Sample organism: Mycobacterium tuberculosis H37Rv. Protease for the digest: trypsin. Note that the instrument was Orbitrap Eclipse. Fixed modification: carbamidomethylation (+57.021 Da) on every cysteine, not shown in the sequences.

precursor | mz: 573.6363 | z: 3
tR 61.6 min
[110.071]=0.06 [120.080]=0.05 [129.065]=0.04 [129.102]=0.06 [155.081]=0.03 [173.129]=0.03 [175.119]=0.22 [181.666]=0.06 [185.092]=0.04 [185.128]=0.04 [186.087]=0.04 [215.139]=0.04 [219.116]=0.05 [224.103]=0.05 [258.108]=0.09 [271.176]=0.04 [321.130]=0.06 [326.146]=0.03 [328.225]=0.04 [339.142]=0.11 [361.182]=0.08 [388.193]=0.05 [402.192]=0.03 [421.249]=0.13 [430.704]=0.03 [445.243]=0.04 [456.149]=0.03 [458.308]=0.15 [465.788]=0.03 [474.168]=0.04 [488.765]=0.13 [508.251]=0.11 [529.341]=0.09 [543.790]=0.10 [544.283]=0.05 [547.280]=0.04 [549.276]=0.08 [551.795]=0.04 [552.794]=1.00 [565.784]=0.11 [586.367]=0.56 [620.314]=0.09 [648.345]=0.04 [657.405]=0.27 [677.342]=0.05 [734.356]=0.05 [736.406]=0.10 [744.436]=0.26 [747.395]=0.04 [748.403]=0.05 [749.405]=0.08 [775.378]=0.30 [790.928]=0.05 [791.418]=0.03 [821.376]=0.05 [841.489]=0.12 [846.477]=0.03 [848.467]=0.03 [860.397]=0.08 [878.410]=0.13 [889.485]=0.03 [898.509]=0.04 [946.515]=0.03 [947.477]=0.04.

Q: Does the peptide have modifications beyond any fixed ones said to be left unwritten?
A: None.

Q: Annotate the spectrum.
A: 175.12 y_1 +R, 458.31 y_4 +GLL, 529.34 y_5 +A, 586.37 y_6 +G, 657.41 y_7 +A, 744.44 y_8 +S, 841.49 y_9 +P, 421.25 y_9(2+), 898.51 y_10 +G, 339.14 b_3 +SNH, 549.28 b_5 +PL, 620.31 b_6 +A, 677.34 b_7 +G, 734.36 b_8 +G, 878.41 b_10 +SG, 271.18 y_2-17, 321.13 b_3-18, 402.19 b_9-18(2+), 860.40 b_10-18, 430.70 b_10-18(2+), 129.07 internal AG, 155.08 internal GP, 185.09 internal PS, 185.13 internal LA, 186.09 internal AGG, 110.07 imm(H)

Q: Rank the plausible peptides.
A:
* SNHPLAGGSGPSAGAGLLR (99%)

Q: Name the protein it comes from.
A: PPE family immunomodulator PPE68 (PPE68, P9WHW9), residues 261 to 279.

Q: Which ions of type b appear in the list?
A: b3, b5, b6, b7, b8 and b10.

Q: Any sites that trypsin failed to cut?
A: Count: 0.

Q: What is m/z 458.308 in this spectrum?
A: The peak at m/z 458.308 is y_4: the last 4 residues (GLLR), charge 1+.